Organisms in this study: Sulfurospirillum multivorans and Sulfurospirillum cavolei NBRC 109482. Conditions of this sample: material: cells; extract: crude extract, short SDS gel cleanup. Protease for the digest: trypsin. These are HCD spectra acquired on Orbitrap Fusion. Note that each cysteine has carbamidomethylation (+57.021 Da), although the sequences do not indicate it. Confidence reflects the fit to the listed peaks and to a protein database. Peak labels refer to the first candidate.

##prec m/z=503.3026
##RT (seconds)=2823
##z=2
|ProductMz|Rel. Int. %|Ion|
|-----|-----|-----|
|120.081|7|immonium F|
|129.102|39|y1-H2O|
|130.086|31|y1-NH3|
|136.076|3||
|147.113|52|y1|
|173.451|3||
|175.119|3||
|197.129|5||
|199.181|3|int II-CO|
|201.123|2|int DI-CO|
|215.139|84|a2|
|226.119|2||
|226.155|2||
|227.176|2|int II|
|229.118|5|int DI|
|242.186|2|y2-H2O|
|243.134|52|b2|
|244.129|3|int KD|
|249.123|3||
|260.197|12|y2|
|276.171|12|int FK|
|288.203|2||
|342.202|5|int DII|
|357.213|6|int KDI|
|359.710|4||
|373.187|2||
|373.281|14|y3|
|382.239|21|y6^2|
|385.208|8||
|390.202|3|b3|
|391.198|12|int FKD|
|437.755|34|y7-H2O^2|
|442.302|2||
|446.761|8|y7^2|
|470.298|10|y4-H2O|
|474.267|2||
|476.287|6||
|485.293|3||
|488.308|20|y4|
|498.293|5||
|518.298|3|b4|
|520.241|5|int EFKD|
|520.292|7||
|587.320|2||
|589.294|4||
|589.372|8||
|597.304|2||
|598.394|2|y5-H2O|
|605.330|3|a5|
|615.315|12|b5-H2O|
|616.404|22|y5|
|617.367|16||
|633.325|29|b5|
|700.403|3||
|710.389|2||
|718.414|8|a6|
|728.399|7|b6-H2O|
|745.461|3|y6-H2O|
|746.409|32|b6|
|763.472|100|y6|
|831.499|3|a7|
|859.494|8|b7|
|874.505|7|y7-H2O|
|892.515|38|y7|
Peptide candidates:
#1 LEFKDIIK (confidence 99%)
PTMs: none
Calculated mass: 1004.5906 Da
Precursor mass error: +0.0 ppm
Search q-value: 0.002
Source protein: Aspartate ammonia-lyase (aspA2, A0AA86E0R0)
Taxon: Sulfurospirillum multivorans
Observed mass: 1004.591 Da
Peptide ends: one end was not made by the enzyme
Residues whose order the peaks leave open: none